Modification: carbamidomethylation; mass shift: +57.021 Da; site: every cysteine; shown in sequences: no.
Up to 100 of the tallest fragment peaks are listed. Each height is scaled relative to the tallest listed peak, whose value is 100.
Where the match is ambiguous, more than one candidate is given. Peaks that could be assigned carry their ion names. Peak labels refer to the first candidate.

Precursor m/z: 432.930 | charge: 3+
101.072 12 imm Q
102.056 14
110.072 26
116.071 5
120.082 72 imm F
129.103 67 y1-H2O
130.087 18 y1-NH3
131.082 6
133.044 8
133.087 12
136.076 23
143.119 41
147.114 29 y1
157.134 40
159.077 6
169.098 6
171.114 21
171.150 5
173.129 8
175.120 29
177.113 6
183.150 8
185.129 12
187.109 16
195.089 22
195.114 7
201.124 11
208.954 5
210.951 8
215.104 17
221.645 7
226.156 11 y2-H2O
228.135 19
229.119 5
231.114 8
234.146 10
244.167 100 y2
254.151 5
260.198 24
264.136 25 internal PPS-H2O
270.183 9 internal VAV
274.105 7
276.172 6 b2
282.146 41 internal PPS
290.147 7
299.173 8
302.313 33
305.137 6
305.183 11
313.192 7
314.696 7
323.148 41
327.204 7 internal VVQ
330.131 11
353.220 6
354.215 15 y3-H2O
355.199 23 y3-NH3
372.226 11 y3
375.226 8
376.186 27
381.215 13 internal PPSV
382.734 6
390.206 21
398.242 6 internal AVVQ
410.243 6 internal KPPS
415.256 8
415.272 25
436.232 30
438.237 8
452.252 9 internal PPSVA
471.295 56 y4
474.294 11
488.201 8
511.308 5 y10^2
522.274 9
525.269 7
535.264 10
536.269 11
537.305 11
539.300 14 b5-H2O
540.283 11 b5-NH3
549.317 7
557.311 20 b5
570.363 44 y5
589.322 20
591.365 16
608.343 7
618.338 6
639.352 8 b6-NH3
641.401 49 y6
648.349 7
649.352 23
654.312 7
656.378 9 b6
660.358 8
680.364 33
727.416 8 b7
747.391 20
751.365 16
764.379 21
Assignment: FKPPSVAVVQPK (99%)
Theoretical neutral mass: 1295.7602 Da
Protein: Solute carrier family 25 member 12 (SLC25A12, A0AAA9SCC8)
Location: 676-687
Species: Bos taurus
Neutral mass: 1295.768 Da
Order taken from the database: F1-K2, P3-S5

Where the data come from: The sample analysed here came from Bos taurus. Sample details: material: in vitro matured oocytes (pool of 200). The protease here was trypsin. These spectra were measured on Q Exactive.